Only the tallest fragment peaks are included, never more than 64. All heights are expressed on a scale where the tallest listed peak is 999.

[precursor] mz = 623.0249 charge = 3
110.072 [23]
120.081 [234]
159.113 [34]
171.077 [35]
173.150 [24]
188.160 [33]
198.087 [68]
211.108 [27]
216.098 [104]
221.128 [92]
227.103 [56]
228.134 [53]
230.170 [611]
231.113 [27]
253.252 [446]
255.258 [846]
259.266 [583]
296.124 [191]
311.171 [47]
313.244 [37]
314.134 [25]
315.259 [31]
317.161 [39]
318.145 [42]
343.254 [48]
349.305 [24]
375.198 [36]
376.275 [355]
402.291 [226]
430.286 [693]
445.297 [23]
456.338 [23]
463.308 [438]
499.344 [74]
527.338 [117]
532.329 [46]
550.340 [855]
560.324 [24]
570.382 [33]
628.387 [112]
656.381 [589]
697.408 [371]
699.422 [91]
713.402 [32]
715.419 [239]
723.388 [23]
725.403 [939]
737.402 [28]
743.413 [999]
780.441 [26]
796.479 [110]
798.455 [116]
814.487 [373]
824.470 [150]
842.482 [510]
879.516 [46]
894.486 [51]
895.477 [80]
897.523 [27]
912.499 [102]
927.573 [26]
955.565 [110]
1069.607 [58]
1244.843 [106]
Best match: (tmt)-K(lac)PESVLNTFSSK(tmt), medium
Observed mass: 1866.053 Da
Labelled peaks: 120.081 (imm(F)), 198.087 (internal NT-18), 216.098 (internal NT), 227.103 (internal PE), 228.134 (internal LN), 230.170 (cleaved tag), 296.124 (internal PES-18), 314.134 (internal PES), 376.275 (y1), 402.291 (a1), 430.286 (b1), 445.297 (y2-18), 463.308 (y2), 499.344 (a2), 527.338 (b2), 532.329 (y3-18), 550.340 (y3), 628.387 (a3), 656.381 (b3), 697.408 (y4), 715.419 (a4), 725.403 (b4-18), 743.413 (b4), 780.441 (y5-18), 798.455 (y5), 814.487 (a5), 824.470 (b5-18), 842.482 (b5), 894.486 (y6-18), 895.477 (y6-17), 912.499 (y6), 927.573 (a6), 955.565 (b6), 1069.607 (b7)

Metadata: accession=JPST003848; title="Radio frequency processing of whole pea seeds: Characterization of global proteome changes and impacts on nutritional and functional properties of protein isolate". Organism(s): Lathyrus oleraceus subsp. oleraceus. The protease here was trypsin. Acquisition instrument: Q Exactive.